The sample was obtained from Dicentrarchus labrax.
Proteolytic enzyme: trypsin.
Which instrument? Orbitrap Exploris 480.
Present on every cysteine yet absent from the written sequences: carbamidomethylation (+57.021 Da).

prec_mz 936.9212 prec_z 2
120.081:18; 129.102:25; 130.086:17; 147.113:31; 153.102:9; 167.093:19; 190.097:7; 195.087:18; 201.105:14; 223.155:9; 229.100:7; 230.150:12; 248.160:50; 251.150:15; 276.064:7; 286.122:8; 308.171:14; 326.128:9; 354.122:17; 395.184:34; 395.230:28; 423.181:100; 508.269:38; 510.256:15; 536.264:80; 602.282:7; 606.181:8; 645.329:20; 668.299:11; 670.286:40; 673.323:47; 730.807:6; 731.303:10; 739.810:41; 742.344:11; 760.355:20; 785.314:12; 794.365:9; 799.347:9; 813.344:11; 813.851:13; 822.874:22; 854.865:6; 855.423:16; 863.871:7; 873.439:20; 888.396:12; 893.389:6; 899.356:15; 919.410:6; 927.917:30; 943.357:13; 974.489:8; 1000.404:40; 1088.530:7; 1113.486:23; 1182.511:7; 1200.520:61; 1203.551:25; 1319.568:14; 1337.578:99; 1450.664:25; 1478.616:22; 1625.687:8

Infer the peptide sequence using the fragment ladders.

Precursor (2+) at m/z 936.9212: neutral mass 1871.828 Da.

The y ladder begins at 19.018 (water plus a proton) and is read from the C-terminus:
y1 147.113: +128.095 = K
y2 248.160: +101.047 = T
y3 395.230: +147.070 = F
y4 510.256: +115.026 = D
y5 670.286: +160.030 = C(+57.02)
y6 785.314: +115.028 = D
y7 899.356: +114.042 = N
y8 1000.404: +101.048 = T
y9 1113.486: +113.082 = L/I
y10 1200.520: +87.034 = S
y11 1337.578: +137.058 = H
y12 1450.664: +113.086 = L/I
Mass difference, last y ion to MH+: 422.17 = a gap, left open

b fragments, read from the N-terminus, starting with one proton (1.007):
b2 229.100: +228.093 = maybe D + L/I, or E + V, or M + P, or N + N; order not shown
b3 286.122: +57.022 = G
b4 423.181: +137.059 = H
b5 536.264: +113.083 = L/I
b6 673.323: +137.059 = H
b7 760.355: +87.032 = S
b8 873.439: +113.084 = L/I
b9 974.489: +101.050 = T
b10 1088.530: +114.041 = N
b11 1203.551: +115.021 = D
b13 1478.616: +275.065 = maybe C(+57.02) + D; order not shown
b14 1625.687: +147.071 = F
The whole peptide (MH+ - H2O) lies 229.14 above the last b ion, matching maybe K + T; order not shown

The steps fix [228.093]GHLHSLTNDCDFTK, where a mass stands for residues that they leave open. L stands for leucine or isoleucine, which have the same mass.

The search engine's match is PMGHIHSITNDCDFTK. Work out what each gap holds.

PM accounts for the 228.093 gap (calc. 228.093).
Calculated mass 1871.829 Da; observed 1871.828 Da.

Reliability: 99%
Ions assigned: 147.113 = y1, 248.160 = y2, 395.230 = y3, 510.256 = y4, 670.286 = y5, 785.314 = y6, 899.356 = y7, 1000.404 = y8, 1113.486 = y9, 1200.520 = y10, 1337.578 = y11, 1450.664 = y12, 794.365 = y13++, 822.874 = y14++, 888.396 = y15++, 229.100 = b2, 286.122 = b3, 423.181 = b4, 536.264 = b5, 673.323 = b6, 760.355 = b7, 873.439 = b8, 974.489 = b9, 1088.530 = b10, 1203.551 = b11, 602.282 = b11++, 1478.616 = b13, 739.810 = b13++, 1625.687 = b14, 813.344 = b14++, 863.871 = b15++, 129.102 = y1-H2O, 130.086 = y1-NH3, 230.150 = y2-H2O, 1182.511 = y10-H2O, 1319.568 = y11-H2O, 742.344 = b7-H2O, 855.423 = b8-H2O, 730.807 = b13-H2O++, 731.303 = b13-NH3++, 854.865 = b15-H2O++, 201.105 = a2, 395.184 = a4, 508.269 = a5, 645.329 = a6, 927.917 = precursor-H2O++, 167.093 = internal GH-CO, 195.087 = internal GH, 223.155 = internal HI-CO, 251.150 = internal HI, 276.064 = internal DC, 308.171 = internal GHI, 326.128 = internal MGH, 120.081 = imm. F, 813.851 = b14++ iso1